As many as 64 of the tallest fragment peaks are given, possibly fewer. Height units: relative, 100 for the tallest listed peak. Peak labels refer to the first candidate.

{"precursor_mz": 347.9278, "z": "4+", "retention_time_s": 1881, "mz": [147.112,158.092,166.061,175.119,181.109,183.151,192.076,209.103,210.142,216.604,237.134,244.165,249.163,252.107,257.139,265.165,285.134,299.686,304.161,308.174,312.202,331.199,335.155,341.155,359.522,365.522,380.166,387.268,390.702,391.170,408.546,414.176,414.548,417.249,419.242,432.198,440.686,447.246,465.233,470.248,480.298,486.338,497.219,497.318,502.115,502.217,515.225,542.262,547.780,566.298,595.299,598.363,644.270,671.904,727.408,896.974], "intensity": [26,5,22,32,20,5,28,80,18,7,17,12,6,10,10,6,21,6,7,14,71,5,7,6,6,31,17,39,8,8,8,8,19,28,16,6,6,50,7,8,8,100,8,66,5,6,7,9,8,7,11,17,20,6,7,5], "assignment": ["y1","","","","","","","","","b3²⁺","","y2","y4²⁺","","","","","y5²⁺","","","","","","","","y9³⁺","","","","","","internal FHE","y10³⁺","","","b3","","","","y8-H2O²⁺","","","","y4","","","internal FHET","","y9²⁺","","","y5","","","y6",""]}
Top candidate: FFHETETPRPK, probability 99%
Calculated monoisotopic mass: 1387.6884 Da
Share of listed intensity explained: 24%
Measured neutral mass: 1387.682 Da
Order taken from the database: E4-T5, P8-R9

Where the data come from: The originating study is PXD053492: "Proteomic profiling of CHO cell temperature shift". Derived from Cricetulus griseus. Sample conditions: strain: CHO-K1 (monoclonal antibody producing); material: cells; medium: SFM-II; treatment: temperature shift to 31 °C. Digestion enzyme: trypsin. MS/MS on Orbitrap Eclipse, fragmentation by HCD.